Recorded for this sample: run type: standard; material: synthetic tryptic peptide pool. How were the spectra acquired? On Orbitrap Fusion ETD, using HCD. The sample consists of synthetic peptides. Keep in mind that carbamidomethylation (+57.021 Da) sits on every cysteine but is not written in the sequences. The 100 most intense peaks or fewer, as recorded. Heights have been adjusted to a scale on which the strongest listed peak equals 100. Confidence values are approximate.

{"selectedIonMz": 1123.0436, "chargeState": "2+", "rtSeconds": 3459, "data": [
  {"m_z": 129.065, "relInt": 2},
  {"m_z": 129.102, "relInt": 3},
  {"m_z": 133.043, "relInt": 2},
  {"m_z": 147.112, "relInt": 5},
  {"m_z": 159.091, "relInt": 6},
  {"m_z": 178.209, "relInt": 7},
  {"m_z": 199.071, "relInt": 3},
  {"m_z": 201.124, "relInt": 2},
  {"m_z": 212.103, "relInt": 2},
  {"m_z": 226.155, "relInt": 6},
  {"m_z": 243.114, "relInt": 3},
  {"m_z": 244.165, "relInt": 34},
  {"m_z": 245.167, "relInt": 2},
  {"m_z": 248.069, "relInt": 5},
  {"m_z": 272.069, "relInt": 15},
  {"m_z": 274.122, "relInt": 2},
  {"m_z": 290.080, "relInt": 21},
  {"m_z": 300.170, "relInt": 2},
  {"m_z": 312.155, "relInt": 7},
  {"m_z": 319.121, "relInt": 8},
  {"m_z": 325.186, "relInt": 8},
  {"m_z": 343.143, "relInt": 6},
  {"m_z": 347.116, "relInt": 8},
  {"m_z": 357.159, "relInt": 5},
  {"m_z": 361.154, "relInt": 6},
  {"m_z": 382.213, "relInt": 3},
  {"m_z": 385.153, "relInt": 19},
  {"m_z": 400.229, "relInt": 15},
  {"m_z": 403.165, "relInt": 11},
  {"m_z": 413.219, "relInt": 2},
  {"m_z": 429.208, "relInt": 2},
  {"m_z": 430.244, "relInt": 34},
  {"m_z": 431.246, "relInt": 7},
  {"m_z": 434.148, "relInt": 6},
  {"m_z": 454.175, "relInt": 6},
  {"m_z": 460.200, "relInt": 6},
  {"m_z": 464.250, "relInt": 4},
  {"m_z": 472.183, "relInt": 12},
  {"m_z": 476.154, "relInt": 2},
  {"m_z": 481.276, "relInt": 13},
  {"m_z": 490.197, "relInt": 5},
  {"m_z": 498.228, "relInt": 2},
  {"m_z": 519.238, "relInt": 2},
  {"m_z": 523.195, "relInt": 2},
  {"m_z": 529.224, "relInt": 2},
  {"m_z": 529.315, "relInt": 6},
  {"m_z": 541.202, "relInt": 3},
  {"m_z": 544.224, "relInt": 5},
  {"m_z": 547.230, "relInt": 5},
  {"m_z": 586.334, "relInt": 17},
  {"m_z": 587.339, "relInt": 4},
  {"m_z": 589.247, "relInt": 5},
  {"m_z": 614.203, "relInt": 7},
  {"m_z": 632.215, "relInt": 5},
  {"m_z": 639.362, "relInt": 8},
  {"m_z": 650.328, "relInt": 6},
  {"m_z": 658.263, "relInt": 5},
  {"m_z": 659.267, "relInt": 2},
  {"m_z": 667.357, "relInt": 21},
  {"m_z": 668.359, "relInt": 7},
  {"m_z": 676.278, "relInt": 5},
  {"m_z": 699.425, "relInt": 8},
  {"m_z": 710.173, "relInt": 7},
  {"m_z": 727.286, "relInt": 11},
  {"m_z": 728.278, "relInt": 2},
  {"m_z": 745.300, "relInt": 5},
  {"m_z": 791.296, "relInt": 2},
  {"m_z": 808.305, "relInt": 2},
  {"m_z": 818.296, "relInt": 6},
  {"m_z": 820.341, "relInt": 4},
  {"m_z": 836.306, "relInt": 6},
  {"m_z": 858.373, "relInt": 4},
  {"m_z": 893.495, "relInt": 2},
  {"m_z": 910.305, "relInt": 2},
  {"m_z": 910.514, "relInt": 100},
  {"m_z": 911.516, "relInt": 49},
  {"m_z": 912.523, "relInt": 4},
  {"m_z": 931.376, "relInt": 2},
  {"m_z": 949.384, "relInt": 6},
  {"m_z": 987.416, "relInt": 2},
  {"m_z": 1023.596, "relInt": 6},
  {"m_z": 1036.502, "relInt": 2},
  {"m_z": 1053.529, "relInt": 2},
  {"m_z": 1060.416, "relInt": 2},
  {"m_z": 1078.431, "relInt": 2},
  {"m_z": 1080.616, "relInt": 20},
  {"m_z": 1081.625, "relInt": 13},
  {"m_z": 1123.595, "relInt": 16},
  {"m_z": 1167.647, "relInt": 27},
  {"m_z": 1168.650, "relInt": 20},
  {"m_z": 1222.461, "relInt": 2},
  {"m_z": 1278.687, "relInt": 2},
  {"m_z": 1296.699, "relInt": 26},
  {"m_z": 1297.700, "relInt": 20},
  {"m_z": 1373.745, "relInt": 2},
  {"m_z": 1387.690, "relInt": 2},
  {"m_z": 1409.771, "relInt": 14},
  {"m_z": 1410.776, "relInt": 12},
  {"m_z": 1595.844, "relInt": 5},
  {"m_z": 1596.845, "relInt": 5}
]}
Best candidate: ECLSCWLESGIPNLGVWPK (99%)
Mass error: +0.8 ppm | Intensity explained: 81% | Bond coverage: 16 of 18 | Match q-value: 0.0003 | Order taken from the database: E1-C2, P12-N13
Peak annotations: 910.514 is y8, 911.516 is y8 isotope, 244.165 is y2, 430.244 is y3, 1167.647 is y11, 1296.699 is y12, 667.357 is internal PNLGVW, 290.080 is b2, 1080.616 is y10, 1168.650 is y11 isotope, 1297.700 is y12 isotope, 385.153 is b3-H2O, 586.334 is y5, 272.069 is b2-H2O, 1409.771 is y13, 481.276 is internal PNLGV, 1081.625 is y10 isotope, 472.183 is b4-H2O, 1410.776 is y13 isotope, 403.165 is b3, 347.116 is internal CW, 319.121 is internal CW-CO, 699.425 is y6, 325.186 is internal IPN, 431.246 is y3 isotope, 668.359 is internal PNLGVW isotope, 460.200 is internal CWL, 818.296 is b6-H2O, 343.143 is internal CLS-H2O, 226.155 is y2-H2O, 1023.596 is y9, 159.091 is Imm-W, 949.384 is b7, 529.315 is y4, 434.148 is internal SCW, 361.154 is internal CLS, 836.306 is b6, 1596.845 is y14 isotope, 147.112 is y1, 547.230 is internal LSCW, 589.247 is internal CWLE, 632.215 is b5-H2O, 248.069 is internal SC, 1595.844 is y14, 490.197 is b4, 587.339 is y5 isotope, 912.523 is y8 2nd isotope, 382.213 is internal GIPN, 129.102 is y1-H2O, 413.219 is y3-NH3, 931.376 is b7-H2O, 274.122 is internal CL, 300.170 is internal WL, 893.495 is y8-NH3, 212.103 is internal PN, 1060.416 is b8-H2O, 1078.431 is b8, 201.124 is internal LS, 429.208 is internal WLE, 245.167 is y2 isotope, 808.305 is a6, 1278.687 is y12-H2O, 133.043 is Imm-C(cam)